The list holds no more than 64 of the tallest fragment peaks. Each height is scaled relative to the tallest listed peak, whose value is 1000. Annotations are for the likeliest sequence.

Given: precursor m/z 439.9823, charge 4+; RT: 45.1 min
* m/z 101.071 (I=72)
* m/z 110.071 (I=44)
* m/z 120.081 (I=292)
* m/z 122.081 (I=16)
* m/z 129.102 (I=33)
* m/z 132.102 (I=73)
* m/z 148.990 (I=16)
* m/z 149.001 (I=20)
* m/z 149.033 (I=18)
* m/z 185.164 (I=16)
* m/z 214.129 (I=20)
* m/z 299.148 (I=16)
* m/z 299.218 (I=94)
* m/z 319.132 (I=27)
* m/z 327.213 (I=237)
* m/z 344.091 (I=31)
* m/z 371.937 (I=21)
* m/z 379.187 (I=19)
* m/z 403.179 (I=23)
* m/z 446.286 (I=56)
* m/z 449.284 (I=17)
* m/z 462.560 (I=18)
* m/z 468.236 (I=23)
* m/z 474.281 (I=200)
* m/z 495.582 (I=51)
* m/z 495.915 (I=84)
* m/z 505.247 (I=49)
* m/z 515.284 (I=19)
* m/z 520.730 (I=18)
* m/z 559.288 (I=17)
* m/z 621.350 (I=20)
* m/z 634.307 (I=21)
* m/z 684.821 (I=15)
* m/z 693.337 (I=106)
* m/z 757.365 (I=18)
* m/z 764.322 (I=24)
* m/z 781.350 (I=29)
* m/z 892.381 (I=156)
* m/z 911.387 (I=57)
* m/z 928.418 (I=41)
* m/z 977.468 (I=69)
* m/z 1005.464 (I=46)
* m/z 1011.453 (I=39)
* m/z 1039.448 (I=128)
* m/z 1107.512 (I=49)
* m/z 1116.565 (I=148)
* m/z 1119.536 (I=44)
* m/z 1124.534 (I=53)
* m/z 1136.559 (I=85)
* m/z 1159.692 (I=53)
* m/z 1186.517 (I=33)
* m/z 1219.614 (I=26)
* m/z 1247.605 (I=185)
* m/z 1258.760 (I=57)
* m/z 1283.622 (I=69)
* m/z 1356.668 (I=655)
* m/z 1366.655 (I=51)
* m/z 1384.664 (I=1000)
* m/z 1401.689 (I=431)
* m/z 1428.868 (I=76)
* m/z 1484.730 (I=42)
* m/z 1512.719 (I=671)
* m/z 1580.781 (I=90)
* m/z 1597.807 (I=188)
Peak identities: {"132.102": "y1 +L", "1136.559": "y9", "1283.622": "y10 +F", "214.129": "b2 +RG", "327.213": "b3 +I", "474.281": "b4 +F", "621.350": "b5 +F", "1116.565": "b9", "1247.605": "b10 +M", "1384.664": "b11 +H", "1512.719": "b12 +Q", "1119.536": "y9-NH3", "1366.655": "b11-H2O", "299.218": "a3", "446.286": "a4", "1219.614": "a10", "1356.668": "a11", "1484.730": "a12", "101.071": "imm. Q", "110.071": "imm. H", "120.081": "imm. F"}
Proposed peptides: {"RGIFFSHRDMHQIL": "99%"}
Mass error: +0.5 ppm
Share of listed intensity explained: 64%
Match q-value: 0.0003
From protein: Tryptophan--tRNA ligase, cytoplasmic (WARS1, P17248)
Measured neutral mass: 1755.900 Da

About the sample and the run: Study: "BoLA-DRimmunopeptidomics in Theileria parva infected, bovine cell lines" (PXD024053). Sample organism: Bos taurus. No protease was added before measurement.